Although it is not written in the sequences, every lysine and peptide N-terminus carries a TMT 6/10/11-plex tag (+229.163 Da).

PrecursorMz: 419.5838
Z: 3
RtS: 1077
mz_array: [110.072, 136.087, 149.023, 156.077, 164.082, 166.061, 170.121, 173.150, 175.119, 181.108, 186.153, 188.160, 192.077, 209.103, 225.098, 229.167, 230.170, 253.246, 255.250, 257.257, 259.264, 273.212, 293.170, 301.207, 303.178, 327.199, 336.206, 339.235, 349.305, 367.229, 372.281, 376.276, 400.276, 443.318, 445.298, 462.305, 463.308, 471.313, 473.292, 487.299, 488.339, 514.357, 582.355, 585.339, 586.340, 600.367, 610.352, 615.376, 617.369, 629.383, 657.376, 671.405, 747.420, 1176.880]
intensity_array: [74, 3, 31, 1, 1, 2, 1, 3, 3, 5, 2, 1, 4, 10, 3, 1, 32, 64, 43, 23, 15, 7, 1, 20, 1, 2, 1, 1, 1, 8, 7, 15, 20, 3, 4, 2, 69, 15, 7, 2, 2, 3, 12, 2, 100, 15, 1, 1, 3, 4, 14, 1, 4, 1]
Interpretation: AVADAHSK, confident
Calculated mass: 1255.7290 Da
Error: +0.4 ppm
Explained intensity: 64%
Backbone bonds with an ion: 7 of 7
Measured neutral mass: 1255.730 Da
Marked peaks: imm H (110.072) | internal-AH-CO (181.108) | internal-AH (209.103) | internal-HS (225.098) | whole tag (230.170) | a1 (273.212) | b1 (301.207) | y4-H2O^2+ (327.199) | y4^2+ (336.206) | a2 (372.281) | y1 (376.276) | b2 (400.276) | a3 (443.318) | y2-H2O (445.298) | y2 (463.308) | b3 (471.313) | y3-H2O (582.355) | b4 (586.340) | y3 (600.367) | a5 (629.383) | b5 (657.376) | y4 (671.405)

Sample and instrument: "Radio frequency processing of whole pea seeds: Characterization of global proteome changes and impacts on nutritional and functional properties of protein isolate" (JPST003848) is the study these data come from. The sample derives from Lathyrus oleraceus subsp. oleraceus. The sample: material: seed protein isolate. Proteins were cut into peptides with trypsin. Measured on Q Exactive.